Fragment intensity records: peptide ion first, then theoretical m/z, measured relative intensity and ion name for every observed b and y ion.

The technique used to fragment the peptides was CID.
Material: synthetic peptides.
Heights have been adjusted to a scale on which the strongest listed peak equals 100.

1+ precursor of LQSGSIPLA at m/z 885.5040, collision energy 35
  productMz=300.192 rel=10 label=y3
  productMz=413.276 rel=6 label=y4
  productMz=473.235 rel=4 label=b5
  productMz=586.320 rel=100 label=b6
  productMz=644.361 rel=12 label=y7
  productMz=683.372 rel=2 label=b7
  productMz=796.456 rel=25 label=b8

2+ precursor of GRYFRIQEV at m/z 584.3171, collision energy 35
  productMz=214.130 rel=18 label=b2
  productMz=340.685 rel=36 label=b5²⁺
  productMz=397.227 rel=18 label=b6²⁺
  productMz=461.256 rel=45 label=b7²⁺
  productMz=524.262 rel=18 label=b4
  productMz=525.778 rel=100 label=b8²⁺
  productMz=555.806 rel=27 label=y8²⁺
  productMz=644.373 rel=18 label=y5
  productMz=791.441 rel=36 label=y6
  productMz=954.504 rel=91 label=y7

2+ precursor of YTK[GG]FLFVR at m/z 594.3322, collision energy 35
  productMz=175.119 rel=5 label=y1
  productMz=265.118 rel=7 label=b2
  productMz=274.187 rel=15 label=y2
  productMz=384.208 rel=2 label=b5²⁺
  productMz=421.256 rel=55 label=y3
  productMz=457.742 rel=2 label=b6²⁺
  productMz=462.277 rel=100 label=y6²⁺
  productMz=507.256 rel=34 label=b3
  productMz=512.801 rel=21 label=y7²⁺
  productMz=534.340 rel=36 label=y4
  productMz=654.325 rel=12 label=b4
  productMz=681.408 rel=70 label=y5
  productMz=767.409 rel=29 label=b5
  productMz=914.477 rel=11 label=b6
  productMz=923.546 rel=26 label=y6
  productMz=1013.545 rel=13 label=b7
  productMz=1024.594 rel=2 label=y7

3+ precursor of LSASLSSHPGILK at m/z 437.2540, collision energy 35
  productMz=201.123 rel=8 label=b2
  productMz=376.227 rel=1 label=y7²⁺
  productMz=419.743 rel=6 label=y8²⁺
  productMz=476.285 rel=6 label=y9²⁺
  productMz=519.801 rel=16 label=y10²⁺
  productMz=527.355 rel=3 label=y5
  productMz=555.319 rel=100 label=y11²⁺
  productMz=598.835 rel=28 label=y12²⁺
  productMz=838.478 rel=1 label=y8

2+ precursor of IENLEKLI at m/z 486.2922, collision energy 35
  productMz=243.134 rel=41 label=b2
  productMz=245.186 rel=17 label=y2
  productMz=357.177 rel=16 label=b3
  productMz=364.203 rel=5 label=b6²⁺
  productMz=365.229 rel=4 label=y6²⁺
  productMz=373.281 rel=14 label=y3
  productMz=420.745 rel=36 label=b7²⁺
  productMz=429.750 rel=14 label=y7²⁺
  productMz=470.261 rel=13 label=b4
  productMz=502.324 rel=24 label=y4
  productMz=599.304 rel=17 label=b5
  productMz=615.408 rel=16 label=y5
  productMz=727.398 rel=33 label=b6
  productMz=729.451 rel=100 label=y6
  productMz=840.483 rel=96 label=b7
  productMz=858.493 rel=12 label=y7

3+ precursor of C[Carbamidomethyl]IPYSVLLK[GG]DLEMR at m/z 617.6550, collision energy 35
  productMz=274.122 rel=6 label=b2
  productMz=306.159 rel=2 label=y2
  productMz=435.202 rel=2 label=y3
  productMz=453.229 rel=2 label=y6²⁺
  productMz=509.771 rel=2 label=y7²⁺
  productMz=566.313 rel=2 label=y8²⁺
  productMz=663.313 rel=2 label=y5
  productMz=789.421 rel=100 label=y12²⁺
  productMz=833.423 rel=1 label=b7
  productMz=905.451 rel=1 label=y6

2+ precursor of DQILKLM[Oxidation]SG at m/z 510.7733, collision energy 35
  productMz=163.071 rel=5 label=y2
  productMz=244.093 rel=66 label=b2
  productMz=276.147 rel=2 label=y5²⁺
  productMz=310.107 rel=3 label=y3
  productMz=356.224 rel=2 label=b6²⁺
  productMz=357.177 rel=44 label=b3
  productMz=389.231 rel=3 label=y7²⁺
  productMz=423.191 rel=14 label=y4
  productMz=429.741 rel=7 label=b7²⁺
  productMz=453.260 rel=7 label=y8²⁺
  productMz=470.261 rel=26 label=b4
  productMz=473.257 rel=15 label=b8²⁺
  productMz=551.286 rel=34 label=y5
  productMz=598.356 rel=5 label=b5
  productMz=664.370 rel=100 label=y6
  productMz=711.440 rel=5 label=b6
  productMz=777.454 rel=86 label=y7
  productMz=858.475 rel=27 label=b7

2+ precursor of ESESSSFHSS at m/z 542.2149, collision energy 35
  productMz=193.082 rel=4 label=y2
  productMz=217.082 rel=11 label=b2
  productMz=330.141 rel=24 label=y3
  productMz=346.124 rel=3 label=b3
  productMz=369.656 rel=3 label=y7²⁺
  productMz=433.157 rel=3 label=b4
  productMz=434.178 rel=7 label=y8²⁺
  productMz=477.209 rel=42 label=y4
  productMz=489.694 rel=4 label=b9²⁺
  productMz=520.189 rel=4 label=b5
  productMz=564.241 rel=100 label=y5
  productMz=607.221 rel=1 label=b6
  productMz=651.273 rel=60 label=y6
  productMz=738.305 rel=48 label=y7
  productMz=754.289 rel=1 label=b7
  productMz=867.348 rel=12 label=y8
  productMz=891.348 rel=3 label=b8

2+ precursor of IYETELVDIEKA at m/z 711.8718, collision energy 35
  productMz=218.150 rel=9 label=y2
  productMz=277.155 rel=30 label=b2
  productMz=347.193 rel=15 label=y3
  productMz=394.232 rel=5 label=y7²⁺
  productMz=406.197 rel=20 label=b3
  productMz=460.277 rel=19 label=y4
  productMz=507.245 rel=9 label=b4
  productMz=509.277 rel=1 label=y9²⁺
  productMz=573.798 rel=4 label=y10²⁺
  productMz=575.304 rel=97 label=y5
  productMz=636.288 rel=34 label=b5
  productMz=655.330 rel=9 label=y11²⁺
  productMz=667.348 rel=19 label=b11²⁺
  productMz=674.372 rel=57 label=y6
  productMz=749.372 rel=38 label=b6
  productMz=787.456 rel=67 label=y7
  productMz=848.440 rel=100 label=b7
  productMz=916.499 rel=24 label=y8
  productMz=963.467 rel=27 label=b8
  productMz=1017.546 rel=56 label=y9
  productMz=1076.551 rel=28 label=b9
  productMz=1146.589 rel=73 label=y10
  productMz=1205.594 rel=62 label=b10
  productMz=1309.652 rel=6 label=y11

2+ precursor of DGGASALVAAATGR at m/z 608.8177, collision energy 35
  productMz=175.119 rel=2 label=y1
  productMz=230.077 rel=7 label=b3
  productMz=232.140 rel=14 label=y2
  productMz=301.114 rel=11 label=b4
  productMz=333.188 rel=46 label=y3
  productMz=388.146 rel=9 label=b5
  productMz=404.225 rel=73 label=y4
  productMz=415.248 rel=6 label=y9²⁺
  productMz=459.183 rel=32 label=b6
  productMz=475.262 rel=82 label=y5
  productMz=494.283 rel=11 label=y11²⁺
  productMz=522.793 rel=9 label=y12²⁺
  productMz=546.299 rel=100 label=y6
  productMz=551.304 rel=22 label=y13²⁺
  productMz=572.267 rel=64 label=b7
  productMz=645.368 rel=71 label=y7
  productMz=671.336 rel=55 label=b8
  productMz=742.373 rel=57 label=b9
  productMz=758.452 rel=60 label=y8
  productMz=813.410 rel=70 label=b10
  productMz=829.489 rel=33 label=y9
  productMz=884.447 rel=45 label=b11
  productMz=916.521 rel=38 label=y10
  productMz=985.495 rel=30 label=b12
  productMz=987.558 rel=5 label=y11
  productMz=1042.516 rel=2 label=b13

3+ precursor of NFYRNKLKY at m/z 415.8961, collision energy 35
  productMz=182.081 rel=11 label=y1
  productMz=262.119 rel=9 label=b2
  productMz=291.145 rel=2 label=b4²⁺
  productMz=310.176 rel=3 label=y2
  productMz=333.203 rel=1 label=y5²⁺
  productMz=411.253 rel=3 label=y6²⁺
  productMz=423.260 rel=8 label=y3
  productMz=468.756 rel=2 label=b7²⁺
  productMz=492.785 rel=100 label=y7²⁺
  productMz=532.804 rel=45 label=b8²⁺
  productMz=566.319 rel=62 label=y8²⁺
  productMz=665.398 rel=2 label=y5
  productMz=695.326 rel=1 label=b5
  productMz=936.505 rel=2 label=b7

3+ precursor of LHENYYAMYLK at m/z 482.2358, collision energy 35
  productMz=260.197 rel=2 label=y2
  productMz=277.654 rel=4 label=y4²⁺
  productMz=313.173 rel=14 label=y5²⁺
  productMz=329.153 rel=8 label=b5²⁺
  productMz=394.704 rel=22 label=y6²⁺
  productMz=410.685 rel=37 label=b6²⁺
  productMz=423.260 rel=14 label=y3
  productMz=446.203 rel=18 label=b7²⁺
  productMz=476.236 rel=1 label=y7²⁺
  productMz=494.236 rel=4 label=b4
  productMz=511.724 rel=6 label=b8²⁺
  productMz=554.301 rel=29 label=y4
  productMz=593.255 rel=4 label=b9²⁺
  productMz=625.338 rel=100 label=y5
  productMz=649.797 rel=4 label=b10²⁺
  productMz=657.299 rel=42 label=b5
  productMz=666.308 rel=1 label=y10²⁺
  productMz=788.401 rel=15 label=y6
  productMz=820.362 rel=7 label=b6
  productMz=891.400 rel=4 label=b7